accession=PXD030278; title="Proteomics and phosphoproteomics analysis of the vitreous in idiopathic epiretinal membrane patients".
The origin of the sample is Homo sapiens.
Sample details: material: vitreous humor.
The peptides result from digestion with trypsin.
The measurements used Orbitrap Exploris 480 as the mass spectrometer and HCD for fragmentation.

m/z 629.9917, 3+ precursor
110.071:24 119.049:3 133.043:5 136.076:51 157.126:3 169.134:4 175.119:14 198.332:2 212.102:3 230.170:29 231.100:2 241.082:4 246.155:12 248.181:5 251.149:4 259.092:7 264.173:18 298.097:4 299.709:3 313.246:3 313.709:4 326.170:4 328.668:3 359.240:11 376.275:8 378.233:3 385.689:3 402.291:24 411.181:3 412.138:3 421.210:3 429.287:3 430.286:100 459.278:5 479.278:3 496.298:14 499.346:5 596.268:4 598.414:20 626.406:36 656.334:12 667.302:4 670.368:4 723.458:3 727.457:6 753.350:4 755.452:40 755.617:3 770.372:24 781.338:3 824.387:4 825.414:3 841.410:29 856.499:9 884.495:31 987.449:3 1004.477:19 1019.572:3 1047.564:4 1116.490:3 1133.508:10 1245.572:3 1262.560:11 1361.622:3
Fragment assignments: Imm-H 110.07, Imm-C(cam) 133.04, Imm-Y 136.08, y_1 175.12, intact tag 230.17, int EE-CO 231.10, int EE-H2O 241.08, y_2 246.16, int HL 251.15, int EE 259.09, b_2^2 264.17, int C[Carbamidomethyl]H 298.10, b_3^2 313.71, int PVE 326.17, y_5^2 328.67, y_3 359.24, b_4^2 378.23, y_6^2 385.69, a_1 402.29, int C[Carbamidomethyl]HL 411.18, int NC[Carbamidomethyl]H 412.14, y_7^2 421.21, b_1 430.29, y_4-NH3 479.28, y_4 496.30, a_2 499.35, a_3 598.41, b_3 626.41, y_5 656.33, a_4 727.46, y_6-NH3 753.35, b_4 755.45, y_6 770.37, y_7-NH3 824.39, y_7 841.41, a_5 856.50, b_5 884.50, y_8-NH3 987.45, y_8 1004.48, b_6 1047.56, y_9-NH3 1116.49, y_9 1133.51, y_10 1262.56, y_11 1361.62
First choice: [TMT6plex]-K[Lactyl]PVEEYANC[Carbamidomethyl]HLAR
Probability correct: 75%
Other possibilities: other (prob. 25%)
Precursor neutral mass: 1886.953 Da